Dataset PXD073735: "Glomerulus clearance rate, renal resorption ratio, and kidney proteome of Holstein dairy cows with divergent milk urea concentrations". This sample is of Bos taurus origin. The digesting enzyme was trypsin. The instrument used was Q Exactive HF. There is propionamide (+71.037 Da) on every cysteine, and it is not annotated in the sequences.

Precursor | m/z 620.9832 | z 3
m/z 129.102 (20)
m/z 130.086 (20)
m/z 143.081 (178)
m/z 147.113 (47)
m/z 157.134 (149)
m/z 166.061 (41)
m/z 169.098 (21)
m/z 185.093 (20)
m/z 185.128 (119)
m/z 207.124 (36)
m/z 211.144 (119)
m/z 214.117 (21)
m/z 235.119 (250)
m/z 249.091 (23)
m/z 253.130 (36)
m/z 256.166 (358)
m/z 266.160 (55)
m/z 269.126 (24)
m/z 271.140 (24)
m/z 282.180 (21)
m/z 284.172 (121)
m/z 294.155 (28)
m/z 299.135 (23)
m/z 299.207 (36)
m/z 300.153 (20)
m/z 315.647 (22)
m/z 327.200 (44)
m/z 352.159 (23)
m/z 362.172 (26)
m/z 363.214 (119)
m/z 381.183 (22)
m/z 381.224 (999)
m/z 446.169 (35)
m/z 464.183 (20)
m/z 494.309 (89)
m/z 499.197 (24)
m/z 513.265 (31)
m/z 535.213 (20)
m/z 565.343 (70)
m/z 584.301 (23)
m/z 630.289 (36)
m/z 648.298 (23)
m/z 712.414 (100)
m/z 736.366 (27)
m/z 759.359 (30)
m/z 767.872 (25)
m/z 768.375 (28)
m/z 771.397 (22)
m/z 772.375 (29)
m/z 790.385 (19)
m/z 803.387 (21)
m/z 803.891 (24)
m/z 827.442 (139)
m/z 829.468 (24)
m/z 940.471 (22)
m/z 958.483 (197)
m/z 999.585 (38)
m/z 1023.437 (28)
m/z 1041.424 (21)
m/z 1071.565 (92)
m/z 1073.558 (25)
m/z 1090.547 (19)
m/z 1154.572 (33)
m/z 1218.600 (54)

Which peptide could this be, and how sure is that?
{"AALAGGTTM(+15.99)IMDFAIPHK": "confident"}

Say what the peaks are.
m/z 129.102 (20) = y1-H2O
m/z 130.086 (20) = y1-NH3
m/z 143.081 (178) = b2
m/z 147.113 (47) = y1
m/z 157.134 (149) = int(AL-CO)
m/z 166.061 (41) = unknown
m/z 169.098 (21) = unknown
m/z 185.093 (20) = unknown
m/z 185.128 (119) = int(AL)
m/z 207.124 (36) = int(PH-CO)
m/z 211.144 (119) = int(IP)
m/z 214.117 (21) = unknown
m/z 235.119 (250) = int(PH)
m/z 249.091 (23) = int(TM(+15.99))
m/z 253.130 (36) = unknown
m/z 256.166 (358) = b3
m/z 266.160 (55) = y2-H2O
m/z 269.126 (24) = unknown
m/z 271.140 (24) = unknown
m/z 282.180 (21) = int(AIP)
m/z 284.172 (121) = y2
m/z 294.155 (28) = unknown
m/z 299.135 (23) = unknown
m/z 299.207 (36) = a4
m/z 300.153 (20) = unknown
m/z 315.647 (22) = unknown
m/z 327.200 (44) = b4
m/z 352.159 (23) = unknown
m/z 362.172 (26) = int(TM(+15.99)I)
m/z 363.214 (119) = y3-H2O
m/z 381.183 (22) = unknown
m/z 381.224 (999) = y3
m/z 446.169 (35) = unknown
m/z 464.183 (20) = unknown
m/z 494.309 (89) = y4
m/z 499.197 (24) = unknown
m/z 513.265 (31) = unknown
m/z 535.213 (20) = unknown
m/z 565.343 (70) = y5
m/z 584.301 (23) = unknown
m/z 630.289 (36) = unknown
m/z 648.298 (23) = unknown
m/z 712.414 (100) = y6
m/z 736.366 (27) = unknown
m/z 759.359 (30) = y14-NH3 2+
m/z 767.872 (25) = y14 2+
m/z 768.375 (28) = y14 2+ 13C
m/z 771.397 (22) = y15-CH4SO 2+
m/z 772.375 (29) = unknown
m/z 790.385 (19) = unknown
m/z 803.387 (21) = y15 2+
m/z 803.891 (24) = y15 2+ 13C
m/z 827.442 (139) = y7
m/z 829.468 (24) = unknown
m/z 940.471 (22) = y8-H2O
m/z 958.483 (197) = y8
m/z 999.585 (38) = unknown
m/z 1023.437 (28) = unknown
m/z 1041.424 (21) = unknown
m/z 1071.565 (92) = y9
m/z 1073.558 (25) = unknown
m/z 1090.547 (19) = unknown
m/z 1154.572 (33) = unknown
m/z 1218.600 (54) = y10